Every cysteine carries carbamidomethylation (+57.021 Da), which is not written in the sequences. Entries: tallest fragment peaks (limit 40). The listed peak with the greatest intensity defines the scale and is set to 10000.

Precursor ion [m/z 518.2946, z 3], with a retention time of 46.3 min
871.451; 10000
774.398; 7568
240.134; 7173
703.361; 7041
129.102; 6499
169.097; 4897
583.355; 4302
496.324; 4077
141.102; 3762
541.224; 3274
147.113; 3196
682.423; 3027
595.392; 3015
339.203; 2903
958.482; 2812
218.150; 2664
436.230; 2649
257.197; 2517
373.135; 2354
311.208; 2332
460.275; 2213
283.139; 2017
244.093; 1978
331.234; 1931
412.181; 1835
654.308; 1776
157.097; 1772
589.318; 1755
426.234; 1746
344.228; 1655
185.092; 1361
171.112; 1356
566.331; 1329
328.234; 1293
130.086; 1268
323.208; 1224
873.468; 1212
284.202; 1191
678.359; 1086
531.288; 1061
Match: KKPAAVSPANEELAK [99%]
PTMs: none
Formula: C68H117N19O22
Calculated monoisotopic mass: 1551.8621 Da
Precursor mass error: -0.1 ppm
Bonds covered: 11 of 14
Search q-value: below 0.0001
Neutral mass: 1551.862 Da
Fragment assignments: b2++ = 129.10, y1-NH3 = 130.09, internal PA-CO = 141.10, y1 = 147.11, internal SP-CO = 157.10, internal PA = 169.10, internal AV = 171.11, internal SP = 185.09, y2 = 218.15, internal PAA = 240.13, internal NE = 244.09, b2 = 257.20, internal PAN = 283.14, y3 = 331.23, internal PAAV = 339.20, internal NEE = 373.14, internal PANE = 412.18, internal PAAVS = 426.23, y8++ = 436.23, y4 = 460.28, b5 = 496.32, internal PANEE = 541.22, y5 = 589.32, b6 = 595.39, internal PANEEL = 654.31, b7 = 682.42, y6 = 703.36, y7 = 774.40, y8 = 871.45, y9 = 958.48

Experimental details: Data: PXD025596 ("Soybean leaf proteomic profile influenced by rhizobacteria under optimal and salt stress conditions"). Taxon: Glycine max. Soybean seeds were inoculated with the rhizobacteria Rhizobium sp. SL42, Hydrogenophaga sp. SL48, or both, with or without Bradyrhizobium japonicum, and grown under optimal or 150 mM NaCl conditions. Leaf proteomes were compared between inoculated and control plants to study growth promotion and salt stress responses. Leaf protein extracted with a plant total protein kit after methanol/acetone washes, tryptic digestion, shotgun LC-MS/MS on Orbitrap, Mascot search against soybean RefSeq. Sample conditions: material: leaf; setting: growth chamber, vermiculite; time: 28 days after planting. Proteolytic enzyme: trypsin. The spectra were recorded on Q Exactive HF.